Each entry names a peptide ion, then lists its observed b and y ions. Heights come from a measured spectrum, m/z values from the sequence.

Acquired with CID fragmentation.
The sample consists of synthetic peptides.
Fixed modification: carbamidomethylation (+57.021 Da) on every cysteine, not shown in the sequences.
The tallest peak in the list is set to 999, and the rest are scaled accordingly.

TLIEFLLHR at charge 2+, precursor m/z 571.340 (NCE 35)
175.119 58 y1
215.139 275 b2
269.677 43 y4^2+
312.178 290 y2
328.223 43 b3
407.732 14 y6^2+
425.262 290 y3
457.266 130 b4
464.274 999 y7^2+
484.284 87 b8^2+
520.816 130 y8^2+
538.346 174 y4
604.334 87 b5
685.414 449 y5
717.418 43 b6
814.457 637 y6
830.502 116 b7
927.541 492 y7
967.561 72 b8

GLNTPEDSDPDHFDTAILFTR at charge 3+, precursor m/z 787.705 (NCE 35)
285.156 10 b3
386.203 100 b4
423.235 30 y3
536.319 30 y4
610.825 30 y10^2+
612.299 10 b6
649.403 20 y5
713.299 10 b13^2+
716.865 270 y12^2+
720.440 30 y6
727.326 20 b7
774.378 40 y13^2+
817.894 80 y14^2+
821.488 30 y7
875.408 30 y15^2+
913.397 20 b17^2+
929.385 30 b9
936.515 30 y8
939.929 40 y16^2+
988.455 999 y17^2+
1038.979 130 y18^2+
1096.000 130 y19^2+

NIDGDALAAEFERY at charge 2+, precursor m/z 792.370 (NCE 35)
228.134 20 b2
338.182 120 y2
343.161 30 b3
400.183 10 b4
443.209 20 y7^2+
467.225 130 y3
515.210 80 b5
586.247 120 b6
614.293 519 y4
678.807 30 y12^2+
699.331 310 b7
701.833 779 b13^2+
735.349 90 y13^2+
743.336 519 y5
770.368 280 b8
814.373 829 y6
841.405 240 b9
885.410 999 y7
970.448 280 b10
998.494 390 y8
1069.531 230 y9
1117.516 100 b11
1184.558 50 y10
1241.580 170 y11
1246.559 130 b12
1356.607 529 y12

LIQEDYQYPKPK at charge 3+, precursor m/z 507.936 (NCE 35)
227.175 70 b2
355.234 20 b3
462.253 20 y7^2+
469.313 30 y4
519.766 20 y8^2+
584.288 70 y9^2+
632.377 20 y5
639.822 210 b10^2+
648.317 999 y10^2+
704.859 50 y11^2+

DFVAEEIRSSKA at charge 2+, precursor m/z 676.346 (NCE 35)
218.150 30 y2
263.103 250 b2
362.171 170 b3
392.214 40 y4
395.725 10 y7^2+
433.208 70 b4
460.246 40 y8^2+
480.743 20 b8^2+
495.764 170 y9^2+
524.259 10 b9^2+
545.299 509 y10^2+
548.315 230 y5
562.251 80 b5
567.775 20 b10^2+
618.833 999 y11^2+
631.822 60 b11^2+
661.399 180 y6
691.293 70 b6
790.442 220 y7
804.377 50 b7
919.484 280 y8
960.479 120 b8
990.521 470 y9
1047.510 50 b9
1089.590 90 y10
1134.543 190 b10

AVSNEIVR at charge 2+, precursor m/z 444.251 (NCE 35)
171.113 230 b2
175.119 80 y1
258.145 30 b3
274.187 80 y2
359.198 110 y6^2+
372.188 10 b4
387.271 110 y3
408.732 20 y7^2+
501.230 40 b5
516.314 40 y4
614.314 40 b6
630.357 70 y5
713.383 70 b7
717.389 999 y6

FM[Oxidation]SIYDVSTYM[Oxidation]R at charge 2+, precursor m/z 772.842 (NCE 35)
295.111 170 b2
322.154 30 y2
382.143 80 b3
485.218 110 y3
495.227 100 b4
586.265 250 y4
625.790 20 y10^2+
658.291 60 b5
673.297 949 y5
699.307 30 y11^2+
872.386 250 b7
887.393 410 y7
959.418 90 b8
1050.456 999 y8
1060.466 30 b9
1163.540 150 y9
1223.529 20 b10
1250.572 669 y10
1370.564 20 b11

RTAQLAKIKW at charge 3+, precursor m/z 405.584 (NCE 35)
129.582 66 b2^2+
205.097 276 y1
229.130 39 b4^2+
258.156 26 b2
285.672 53 b5^2+
287.689 53 y4^2+
321.190 26 b6^2+
323.208 105 y5^2+
329.193 105 b3
333.192 26 y2
379.750 237 y6^2+
385.238 184 b7^2+
441.780 500 b8^2+
446.276 131 y3
457.252 421 b4
505.827 999 b9^2+
529.821 66 y9^2+
570.336 184 b5
574.371 237 y4
641.373 223 b6
645.408 171 y5
758.492 92 y6
769.468 118 b7
882.552 105 b8

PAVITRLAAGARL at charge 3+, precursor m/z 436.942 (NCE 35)
169.097 150 b2
268.166 80 b3
319.703 40 b6^2+
359.240 80 y3
376.245 40 b7^2+
381.250 90 b4
411.763 70 b8^2+
414.264 50 y8^2+
416.262 90 y4
447.282 20 b9^2+
464.788 230 y9^2+
487.299 80 y5
521.330 659 y10^2+
558.336 30 y6
570.864 999 y11^2+
589.362 100 b12^2+
606.383 759 y12^2+
671.420 20 y7

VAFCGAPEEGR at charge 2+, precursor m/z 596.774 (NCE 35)
232.140 30 y2
318.181 50 b3
361.183 40 y3
438.187 80 y8^2+
478.212 100 b4
490.226 60 y4
511.722 999 y9^2+
535.233 50 b5
547.240 70 y10^2+
587.278 809 y5
606.270 150 b6
658.315 110 y6
715.337 490 y7
832.366 20 b8
875.368 260 y8
961.408 30 b9
1022.436 80 y9

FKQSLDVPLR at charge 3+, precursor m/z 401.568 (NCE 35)
175.119 20 y1
193.132 180 y3^2+
242.666 50 y4^2+
276.171 40 b2
300.179 40 y5^2+
302.676 230 b5^2+
360.190 200 b6^2+
385.256 999 y3
409.724 210 b7^2+
458.250 10 b8^2+
464.267 20 y8^2+
484.324 130 y4
491.261 30 b4
528.314 30 y9^2+
599.351 320 y5
604.345 60 b5
719.372 130 b6
818.441 60 b7